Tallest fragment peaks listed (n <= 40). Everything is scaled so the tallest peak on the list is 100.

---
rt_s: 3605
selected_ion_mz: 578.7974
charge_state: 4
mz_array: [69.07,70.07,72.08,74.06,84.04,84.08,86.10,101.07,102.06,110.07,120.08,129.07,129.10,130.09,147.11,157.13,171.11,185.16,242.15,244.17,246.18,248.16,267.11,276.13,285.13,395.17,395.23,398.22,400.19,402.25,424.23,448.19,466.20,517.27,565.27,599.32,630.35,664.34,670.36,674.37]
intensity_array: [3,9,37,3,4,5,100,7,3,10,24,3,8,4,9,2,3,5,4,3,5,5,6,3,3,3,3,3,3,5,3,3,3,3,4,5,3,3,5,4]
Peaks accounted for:
147.11,y1
74.06,y1++
248.16,y2
395.23,y3
599.32,y5
670.36,y6
267.11,b2
395.17,b3
466.20,b4
565.27,b5
664.34,b6
129.10,y1-H2O
130.09,y1-NH3
448.19,b4-H2O
102.06,a1
129.07,internal-AG
171.11,internal-AV
242.15,internal-IAG
276.13,internal-AGF
72.08,V immonium
84.04,E-H2O immonium
84.08,K-NH3 immonium
86.10,L/I immonium
101.07,Q immonium
110.07,H immonium
120.08,F immonium
Proposed peptide: EHQAVVIGTDHAAEAIAGFFTK [high]
Elemental formula: C104H158N28O32
Error: +0.3 ppm
Bonds covered: 10 of 21
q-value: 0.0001
From protein: NH(3)-dependent NAD(+) synthetase (nadE, A0ABM9MZL2)
Position in protein: 151-172
Species: Fructobacillus tropaeoli
Precursor neutral mass: 2311.160 Da
Order not shown by the fragments: E1-H2, I7-I16, G18-F19

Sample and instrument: Sampled organism(s): Fructobacillus tropaeoli. Recorded for this sample: strain: CRL 2034; material: cell-free extract; medium: MRSf; time: 24 h growth; extract: size-exclusion chromatography selenium peak fraction, trypsin digest. The digest was prepared with trypsin. Mass spectrometer Q Exactive HF, fragmentation HCD.